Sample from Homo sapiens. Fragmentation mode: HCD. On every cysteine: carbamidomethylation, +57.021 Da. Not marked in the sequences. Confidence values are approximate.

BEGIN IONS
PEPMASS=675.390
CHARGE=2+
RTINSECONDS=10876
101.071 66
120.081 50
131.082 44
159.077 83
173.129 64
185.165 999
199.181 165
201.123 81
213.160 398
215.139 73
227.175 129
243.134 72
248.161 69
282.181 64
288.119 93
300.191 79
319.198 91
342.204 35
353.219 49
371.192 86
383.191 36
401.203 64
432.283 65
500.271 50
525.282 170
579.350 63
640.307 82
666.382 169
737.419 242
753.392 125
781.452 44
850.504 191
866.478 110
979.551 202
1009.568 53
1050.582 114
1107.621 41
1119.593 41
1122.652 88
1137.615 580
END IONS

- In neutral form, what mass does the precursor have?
  (m/z − 1.00728) × 2 = 1348.765 Da.

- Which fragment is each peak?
  248.161 y2, 319.198 y3, 432.283 y4, 579.350 y5, 666.382 y6, 737.419 y7, 850.504 y8, 979.551 y9, 1050.582 y10, 1137.615 y11, 213.160 b2, 300.191 b3, 500.271 b5, 282.181 b3-H2O, 353.219 b4-H2O, 185.165 a2, 131.082 int SA-CO, 159.077 int SA, 173.129 int IS-CO, 201.123 int IS, 215.139 int EL-CO, 243.134 int EL, 288.119 int SAE, 401.203 int ISAE, 120.081 immonium F

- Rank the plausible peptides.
  #1 VISAELASFLATK | 99%

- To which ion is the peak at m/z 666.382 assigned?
  Ion y6 is the peak at m/z 666.382: the last 6 residues (SFLATK), charge 1+.

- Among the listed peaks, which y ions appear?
  y2, y3, y4, y5, y6, y7, y8, y9, y10 and y11.

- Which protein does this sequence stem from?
  Phosphopentomutase (PGM2, Q96G03), residues 445 to 457.

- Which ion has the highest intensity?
  At m/z 185.165 the ion is a2, which denotes the first 2 residues (VI), charge 1+, minus CO.